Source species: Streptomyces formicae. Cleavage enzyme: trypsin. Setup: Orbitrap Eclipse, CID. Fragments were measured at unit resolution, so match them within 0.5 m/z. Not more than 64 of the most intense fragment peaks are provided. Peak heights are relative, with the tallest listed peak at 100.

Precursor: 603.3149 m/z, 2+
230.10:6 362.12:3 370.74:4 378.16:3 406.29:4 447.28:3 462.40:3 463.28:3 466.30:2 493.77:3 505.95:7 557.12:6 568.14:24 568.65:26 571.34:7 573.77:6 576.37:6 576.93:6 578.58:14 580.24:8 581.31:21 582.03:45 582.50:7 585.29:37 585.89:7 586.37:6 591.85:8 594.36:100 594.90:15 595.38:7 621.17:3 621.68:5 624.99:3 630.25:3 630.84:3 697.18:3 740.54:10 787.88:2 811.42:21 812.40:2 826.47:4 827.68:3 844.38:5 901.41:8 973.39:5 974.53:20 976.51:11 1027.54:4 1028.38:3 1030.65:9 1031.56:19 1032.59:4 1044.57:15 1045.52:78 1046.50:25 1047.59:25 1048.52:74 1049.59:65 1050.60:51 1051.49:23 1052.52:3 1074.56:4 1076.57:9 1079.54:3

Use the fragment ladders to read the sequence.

Given a precursor m/z of 603.3149 and a charge of 2+, the neutral mass equals 1204.615 Da.

y ions, from the C-terminus, starting at water plus a proton (19.018):
y ion 466.30: +447.28 = a stretch that the mass alone does not identify
y ion 580.24: +113.94 = N
y ion 844.38: +264.14 = a gap consistent with T + Y
Mass difference, last y ion to MH+: 361.24 = G with the terminal +304.21

In the b series, reading runs from the N-terminus and begins at a proton (1.007):
b2 463.28: +462.27 = a gap consistent with A + S, or G + T, after taking off the terminal +304.21
b4 740.54: +277.26 = a gap consistent with N + Y
b5 811.42: +70.88 = A
b6 974.53: +163.11 = Y
b7 1031.56: +57.03 = G
Between the last b ion and the whole peptide (MH+ - H2O): 156.05 = R

Between the cleavages of b 463.28 and y 844.38, by the precursor mass: 101.03 = T
Between the cleavages of b 463.28 and y 580.24, by the precursor mass: 163.11 = Y

Peptide: [TMTpro]-GTYNAYGR | calculated mass: 1204.616 Da.

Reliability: 99%
Fragment matches: {"y4": 466.30, "y5": 580.24, "y7": 844.38, "b2": 463.28, "b4": 740.54, "b5": 811.42, "b6": 974.53, "b7": 1031.56, "y3-NH3": 378.16, "y7-H2O": 826.47, "parent-H2O++": 594.36, "b5 iso1": 812.40, "b7 iso1": 1032.59}